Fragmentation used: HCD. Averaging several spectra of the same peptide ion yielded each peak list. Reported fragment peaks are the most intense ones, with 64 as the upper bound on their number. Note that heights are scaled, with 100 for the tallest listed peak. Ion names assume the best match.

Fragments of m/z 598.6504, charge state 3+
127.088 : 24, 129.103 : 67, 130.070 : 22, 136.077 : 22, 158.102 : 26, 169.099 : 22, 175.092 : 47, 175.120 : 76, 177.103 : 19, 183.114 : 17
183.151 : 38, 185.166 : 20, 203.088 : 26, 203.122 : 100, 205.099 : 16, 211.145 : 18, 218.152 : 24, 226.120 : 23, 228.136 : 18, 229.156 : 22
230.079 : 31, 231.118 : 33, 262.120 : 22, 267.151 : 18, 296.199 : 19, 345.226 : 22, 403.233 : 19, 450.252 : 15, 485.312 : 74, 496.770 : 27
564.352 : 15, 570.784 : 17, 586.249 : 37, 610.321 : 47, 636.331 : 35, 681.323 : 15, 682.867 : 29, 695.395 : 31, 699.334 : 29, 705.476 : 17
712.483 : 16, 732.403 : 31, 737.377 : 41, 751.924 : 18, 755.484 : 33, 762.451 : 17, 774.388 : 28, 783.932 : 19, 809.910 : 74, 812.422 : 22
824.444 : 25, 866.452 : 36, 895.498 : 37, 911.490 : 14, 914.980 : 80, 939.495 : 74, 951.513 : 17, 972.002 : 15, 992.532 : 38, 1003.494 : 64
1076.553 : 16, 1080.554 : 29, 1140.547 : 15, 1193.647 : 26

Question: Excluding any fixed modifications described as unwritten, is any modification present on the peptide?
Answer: No, there is none to report.

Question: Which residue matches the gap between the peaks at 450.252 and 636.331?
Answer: They sit 186.079 apart, and that matches tryptophan (W) (residue mass 186.079).

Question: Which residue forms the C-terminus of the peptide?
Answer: Residue: arginine (R).

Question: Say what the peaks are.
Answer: 175.092 = a2, 175.120 = y1, 203.088 = b2, 450.252 = y3, 636.331 = y4, 737.377 = y5, 751.924 = y12-H2O++, 951.513 = y7, 1080.554 = y8, 1193.647 = y9

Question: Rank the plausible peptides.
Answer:
1. MAAAQKLETLTWQFR, probability 0.99